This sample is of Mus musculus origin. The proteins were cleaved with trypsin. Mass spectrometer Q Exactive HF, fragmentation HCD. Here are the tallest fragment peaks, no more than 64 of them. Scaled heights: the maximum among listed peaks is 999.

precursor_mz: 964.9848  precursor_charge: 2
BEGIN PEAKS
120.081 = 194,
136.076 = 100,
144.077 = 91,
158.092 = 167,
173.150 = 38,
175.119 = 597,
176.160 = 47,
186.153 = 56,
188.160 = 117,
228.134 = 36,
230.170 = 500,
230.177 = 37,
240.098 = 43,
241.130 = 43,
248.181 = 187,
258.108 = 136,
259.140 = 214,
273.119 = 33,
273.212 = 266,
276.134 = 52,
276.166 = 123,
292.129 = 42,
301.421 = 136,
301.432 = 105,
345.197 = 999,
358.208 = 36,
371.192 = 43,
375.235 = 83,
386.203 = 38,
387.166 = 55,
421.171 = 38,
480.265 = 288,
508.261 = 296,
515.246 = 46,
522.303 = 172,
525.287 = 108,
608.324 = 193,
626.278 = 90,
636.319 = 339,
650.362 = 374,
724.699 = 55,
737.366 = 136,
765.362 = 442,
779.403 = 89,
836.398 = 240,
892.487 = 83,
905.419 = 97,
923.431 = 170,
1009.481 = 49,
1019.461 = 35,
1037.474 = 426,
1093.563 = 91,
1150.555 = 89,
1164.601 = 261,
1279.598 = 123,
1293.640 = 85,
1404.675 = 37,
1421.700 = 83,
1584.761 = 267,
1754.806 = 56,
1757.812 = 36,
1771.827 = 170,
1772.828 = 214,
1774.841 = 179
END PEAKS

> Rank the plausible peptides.
(+229.16)-DYQEASNLEQFVTR
Probability: 99%

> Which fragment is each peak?
175.12 y1 | 276.17 y2 | 375.24 y3 | 522.30 y4 | 650.36 y5 | 779.40 y6 | 892.49 y7 | 1093.56 y9 | 1164.60 y10 | 1293.64 y11 | 1421.70 y12 | 1584.76 y13 | 345.20 b1 | 508.26 b2 | 636.32 b3 | 765.36 b4 | 836.40 b5 | 923.43 b6 | 1037.47 b7 | 1150.56 b8 | 1279.60 b9 | 158.09 y1-NH3 | 259.14 y2-NH3 | 358.21 y3-NH3 | 1404.68 y12-NH3 | 905.42 b6-H2O | 1019.46 b7-H2O | 480.27 a2 | 608.32 a3 | 737.37 a4 | 1009.48 a7 | 228.13 internal-NL | 240.10 internal-QE-H2O | 258.11 internal-QE | 273.12 internal-ASN | 276.13 internal-QF | 292.13 internal-YQ | 371.19 internal-LEQ | 386.20 internal-ASNL | 421.17 internal-YQE | 120.08 immonium F | 136.08 immonium Y | 230.17 tag ion

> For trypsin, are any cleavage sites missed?
No site was missed.

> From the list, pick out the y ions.
y1, y2, y3, y4, y5, y6, y7, y9, y10, y11, y12 and y13.

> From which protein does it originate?
N-terminal EF-hand calcium-binding protein 1 (Necab1, Q8BG18), residues 120 to 133.

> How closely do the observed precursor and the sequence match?
Expected m/z 964.9812; deviation +3.7 ppm.